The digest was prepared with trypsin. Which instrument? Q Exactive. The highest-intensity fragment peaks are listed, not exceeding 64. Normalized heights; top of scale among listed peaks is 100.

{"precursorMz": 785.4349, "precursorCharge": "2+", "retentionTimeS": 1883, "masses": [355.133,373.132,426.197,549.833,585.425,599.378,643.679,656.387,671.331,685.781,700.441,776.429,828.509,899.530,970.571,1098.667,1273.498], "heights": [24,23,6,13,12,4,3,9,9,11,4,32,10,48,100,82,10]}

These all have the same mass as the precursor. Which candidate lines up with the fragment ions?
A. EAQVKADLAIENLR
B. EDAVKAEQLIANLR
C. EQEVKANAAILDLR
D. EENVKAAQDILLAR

It's D: EENVKAAQDILLAR. b and y ions matched in the spectrum: 1 for A, 0 for B, 1 for C and 10 for D.

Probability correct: 99%
Identified fragments: 373.132 b3 | 549.833 y10^2 | 599.378 y11^2 | 656.387 y12^2 | 671.331 b6 | 700.441 y6 | 776.429 p-H2O^2 | 828.509 y7 | 899.530 y8 | 970.571 y9 | 1098.667 y10